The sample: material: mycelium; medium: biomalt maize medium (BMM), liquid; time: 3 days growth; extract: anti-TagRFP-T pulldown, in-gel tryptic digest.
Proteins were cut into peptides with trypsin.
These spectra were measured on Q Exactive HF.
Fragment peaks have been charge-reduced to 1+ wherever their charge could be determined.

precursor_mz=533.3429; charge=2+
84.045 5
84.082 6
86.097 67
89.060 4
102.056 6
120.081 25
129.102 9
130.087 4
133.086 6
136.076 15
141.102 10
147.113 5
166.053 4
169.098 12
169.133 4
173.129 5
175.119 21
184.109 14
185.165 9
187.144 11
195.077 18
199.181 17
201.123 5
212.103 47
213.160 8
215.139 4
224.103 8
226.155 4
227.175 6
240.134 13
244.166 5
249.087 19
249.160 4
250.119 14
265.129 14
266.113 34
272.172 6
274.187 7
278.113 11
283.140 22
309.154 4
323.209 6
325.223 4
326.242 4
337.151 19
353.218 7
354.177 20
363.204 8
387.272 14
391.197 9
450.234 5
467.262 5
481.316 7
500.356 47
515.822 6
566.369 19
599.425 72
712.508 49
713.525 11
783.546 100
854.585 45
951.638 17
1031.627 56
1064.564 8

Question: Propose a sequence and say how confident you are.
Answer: NPAALVLLVR
Confidence: almost certain, 99%
Alternative assignments: none in contention

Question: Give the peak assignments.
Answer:
783.55: y7+
599.43: y5+
86.10: immonium L/I
712.51: y6+
500.36: y4+
212.10: b2+
854.59: y8+
266.11: b3-NH3+
283.14: b3+
175.12: y1+
354.18: b4+
337.15: b4-NH3+
195.08: b2-NH3+
199.18: LL-CO internal
951.64: y9+
387.27: y3+
265.13: b3-H2O+
184.11: a2+
240.13: PAA internal
169.10: PA internal
141.10: PA-CO internal
185.17: LV-CO internal
213.16: LV internal
353.22: PAAL internal
274.19: y2+
227.18: LL internal
467.26: b5+
450.23: b5-NH3+
326.24: LVL internal

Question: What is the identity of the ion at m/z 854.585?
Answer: m/z 854.585 is due to y8+, that is, the last 8 residues (AALVLLVR), charge 1+.

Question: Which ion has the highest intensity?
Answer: m/z 783.546 is assigned as y7+, that is, the last 7 residues (ALVLLVR), charge 1+.

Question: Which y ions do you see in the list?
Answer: y1, y2, y3, y4, y5, y6, y7, y8 and y9.

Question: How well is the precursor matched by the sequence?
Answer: Against the calculated m/z of 533.3426, the error is +0.6 ppm.